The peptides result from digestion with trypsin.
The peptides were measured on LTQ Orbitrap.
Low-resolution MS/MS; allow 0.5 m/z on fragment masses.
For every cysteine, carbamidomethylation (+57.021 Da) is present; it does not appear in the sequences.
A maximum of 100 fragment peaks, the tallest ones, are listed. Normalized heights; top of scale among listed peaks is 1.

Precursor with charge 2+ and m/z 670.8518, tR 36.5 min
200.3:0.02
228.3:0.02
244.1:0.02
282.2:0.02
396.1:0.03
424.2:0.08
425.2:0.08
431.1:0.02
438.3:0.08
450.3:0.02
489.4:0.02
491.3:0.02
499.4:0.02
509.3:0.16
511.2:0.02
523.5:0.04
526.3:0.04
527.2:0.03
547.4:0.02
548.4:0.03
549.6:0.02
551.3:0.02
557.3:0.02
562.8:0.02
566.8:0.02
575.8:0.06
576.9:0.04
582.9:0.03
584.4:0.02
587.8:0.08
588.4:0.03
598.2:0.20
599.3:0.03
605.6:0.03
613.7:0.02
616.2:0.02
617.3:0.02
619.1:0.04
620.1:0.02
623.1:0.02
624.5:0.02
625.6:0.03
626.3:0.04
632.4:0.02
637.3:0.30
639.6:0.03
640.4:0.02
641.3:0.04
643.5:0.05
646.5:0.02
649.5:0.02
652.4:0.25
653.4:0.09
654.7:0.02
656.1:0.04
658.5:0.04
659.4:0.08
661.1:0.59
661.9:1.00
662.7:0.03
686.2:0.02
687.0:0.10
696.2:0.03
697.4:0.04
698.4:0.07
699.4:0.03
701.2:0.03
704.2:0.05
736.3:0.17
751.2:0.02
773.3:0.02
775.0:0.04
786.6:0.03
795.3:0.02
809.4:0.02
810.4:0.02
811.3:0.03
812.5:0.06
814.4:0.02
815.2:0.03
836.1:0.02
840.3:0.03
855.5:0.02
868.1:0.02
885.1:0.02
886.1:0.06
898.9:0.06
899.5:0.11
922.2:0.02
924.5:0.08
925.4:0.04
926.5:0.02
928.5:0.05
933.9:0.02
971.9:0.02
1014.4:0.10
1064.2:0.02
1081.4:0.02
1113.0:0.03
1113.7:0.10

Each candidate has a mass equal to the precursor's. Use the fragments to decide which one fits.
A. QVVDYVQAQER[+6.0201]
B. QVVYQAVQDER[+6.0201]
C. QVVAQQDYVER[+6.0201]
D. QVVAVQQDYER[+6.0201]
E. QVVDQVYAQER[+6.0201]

A

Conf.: 99%
Matched peaks:
- precursor-H2O++, 661.9
- y5+, 637.3
- y6+, 736.3
- y4+, 509.3
- y7+, 899.5
- y9+, 1113.7
- y8+, 1014.4
- b4-H2O+, 424.2
- y3+, 438.3
- b6+, 704.2
- b7-H2O+, 814.4